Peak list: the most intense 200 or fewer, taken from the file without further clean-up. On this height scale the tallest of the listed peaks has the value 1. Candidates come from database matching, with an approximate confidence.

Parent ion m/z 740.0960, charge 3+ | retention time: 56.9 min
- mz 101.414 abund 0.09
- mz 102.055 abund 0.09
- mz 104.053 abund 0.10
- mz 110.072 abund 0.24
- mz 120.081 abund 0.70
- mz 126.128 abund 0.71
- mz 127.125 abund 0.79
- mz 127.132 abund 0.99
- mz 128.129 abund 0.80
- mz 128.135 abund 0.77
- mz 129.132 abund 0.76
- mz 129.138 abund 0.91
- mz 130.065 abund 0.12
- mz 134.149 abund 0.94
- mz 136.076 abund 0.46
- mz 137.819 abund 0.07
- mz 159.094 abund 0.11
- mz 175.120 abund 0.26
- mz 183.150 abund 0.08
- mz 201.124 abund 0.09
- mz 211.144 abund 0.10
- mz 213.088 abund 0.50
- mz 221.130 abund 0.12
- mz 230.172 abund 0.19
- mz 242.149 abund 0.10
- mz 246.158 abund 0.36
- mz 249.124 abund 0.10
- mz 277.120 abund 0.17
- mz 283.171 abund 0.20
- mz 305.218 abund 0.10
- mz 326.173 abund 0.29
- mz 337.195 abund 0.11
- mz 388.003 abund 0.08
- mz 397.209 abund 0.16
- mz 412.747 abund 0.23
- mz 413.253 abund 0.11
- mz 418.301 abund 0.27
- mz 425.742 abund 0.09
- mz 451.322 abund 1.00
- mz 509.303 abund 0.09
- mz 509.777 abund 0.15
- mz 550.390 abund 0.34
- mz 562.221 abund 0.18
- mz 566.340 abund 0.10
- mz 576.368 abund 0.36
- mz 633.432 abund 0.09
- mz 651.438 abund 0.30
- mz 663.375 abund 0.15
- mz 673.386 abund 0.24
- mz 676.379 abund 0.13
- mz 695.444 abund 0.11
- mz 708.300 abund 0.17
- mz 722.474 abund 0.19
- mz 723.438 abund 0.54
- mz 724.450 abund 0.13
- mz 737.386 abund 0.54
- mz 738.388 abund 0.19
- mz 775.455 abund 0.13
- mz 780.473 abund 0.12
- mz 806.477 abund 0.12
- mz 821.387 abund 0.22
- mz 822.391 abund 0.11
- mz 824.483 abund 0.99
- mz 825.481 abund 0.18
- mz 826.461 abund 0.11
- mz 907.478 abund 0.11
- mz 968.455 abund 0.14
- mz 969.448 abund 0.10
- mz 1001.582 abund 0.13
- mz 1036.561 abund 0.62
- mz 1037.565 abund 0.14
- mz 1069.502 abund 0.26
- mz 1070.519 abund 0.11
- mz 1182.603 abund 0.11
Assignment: [TMTpro]-TGLFTPDLAFEATVK[TMTpro] [secure]
Modifications: a TMTpro tag on the N-terminus and a TMTpro tag on K15 | Mass error: +5.4 ppm | Share of listed intensity explained: 61% | Backbone bonds with an ion: 8 of 14 | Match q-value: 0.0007 | Precursor neutral mass: 2217.266 Da | Order not shown by the fragments: T1-L3, P6-D7, L8-E11
Fragment assignments:
- imm E, 102.055
- imm F, 120.081
- tag reporter, 126.128
- tag reporter, 127.125
- tag reporter, 127.132
- tag reporter, 128.129
- tag reporter, 128.135
- tag reporter, 129.132
- tag reporter, 129.138
- tag reporter, 134.149
- PDL internal, 326.173
- PDLA internal, 397.209
- y1, 451.322
- y2, 550.390
- b3, 576.368
- y3-H2O, 633.432
- y3, 651.438
- a4, 695.444
- y4, 722.474
- b4, 723.438
- b5-H2O, 806.477
- b5, 824.483
- b5 isotope, 825.481
- b7, 1036.561
- b7 isotope, 1037.565

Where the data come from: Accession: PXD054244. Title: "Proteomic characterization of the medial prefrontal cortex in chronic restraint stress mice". Source organism: Mus musculus. Sample conditions: material: medial prefrontal cortex. Proteolysis: trypsin. The experiment used Orbitrap Fusion Lumos as its mass spectrometer.